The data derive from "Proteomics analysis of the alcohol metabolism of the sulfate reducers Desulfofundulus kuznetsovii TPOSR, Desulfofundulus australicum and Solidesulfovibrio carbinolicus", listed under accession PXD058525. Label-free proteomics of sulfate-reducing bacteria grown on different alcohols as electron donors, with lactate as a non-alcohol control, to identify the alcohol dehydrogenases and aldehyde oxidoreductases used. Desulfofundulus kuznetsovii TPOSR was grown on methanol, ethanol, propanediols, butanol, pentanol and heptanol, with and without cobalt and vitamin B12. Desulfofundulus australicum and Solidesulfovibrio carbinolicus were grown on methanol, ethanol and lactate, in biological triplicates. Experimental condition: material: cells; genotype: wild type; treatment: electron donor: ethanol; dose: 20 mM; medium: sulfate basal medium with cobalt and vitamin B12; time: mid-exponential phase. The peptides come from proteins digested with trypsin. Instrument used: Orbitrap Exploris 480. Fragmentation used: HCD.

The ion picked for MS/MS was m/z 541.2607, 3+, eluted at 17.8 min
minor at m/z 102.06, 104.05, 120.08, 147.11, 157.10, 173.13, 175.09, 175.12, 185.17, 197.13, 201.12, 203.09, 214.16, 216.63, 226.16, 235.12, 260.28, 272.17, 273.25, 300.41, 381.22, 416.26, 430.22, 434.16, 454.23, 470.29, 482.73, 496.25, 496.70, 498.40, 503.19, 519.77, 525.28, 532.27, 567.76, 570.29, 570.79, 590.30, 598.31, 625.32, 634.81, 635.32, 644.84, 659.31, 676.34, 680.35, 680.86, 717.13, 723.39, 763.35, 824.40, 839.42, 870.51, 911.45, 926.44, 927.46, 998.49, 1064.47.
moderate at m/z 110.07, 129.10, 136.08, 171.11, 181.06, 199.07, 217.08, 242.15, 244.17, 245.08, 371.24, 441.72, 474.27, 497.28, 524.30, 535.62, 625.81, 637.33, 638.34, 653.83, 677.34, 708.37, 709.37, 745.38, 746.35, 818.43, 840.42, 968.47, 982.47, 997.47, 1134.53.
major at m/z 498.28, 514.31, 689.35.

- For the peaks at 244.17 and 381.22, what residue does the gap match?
  The separation is 137.05, consistent with histidine (H) at residue mass 137.06.

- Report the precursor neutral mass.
  1620.760 Da, found by subtracting 1.00728 from the m/z and multiplying the difference by 3.

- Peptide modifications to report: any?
  The answer is no.

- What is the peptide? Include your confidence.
  #1 DEAGRFSLSYDHPK | firm, 99%

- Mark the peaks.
  147.11 y1
244.17 y2
381.22 y3
496.25 y4
659.31 y5
746.35 y6
430.22 y7²⁺
625.32 y10²⁺
653.83 y11²⁺
689.35 y12²⁺
245.08 b2
763.35 b7
129.10 y1-H2O
226.16 y2-H2O
680.35 y12-H2O²⁺
217.08 a2
503.19 internal-SYDH
102.06 immonium E
110.07 immonium H
120.08 immonium F
136.08 immonium Y
Apparently also in the isolation window: LGAMAYTTPR [z=2] - b2 171.11, y1 175.12, b3 242.15, y2 272.17, y4 474.27, y5 637.33, y6 708.37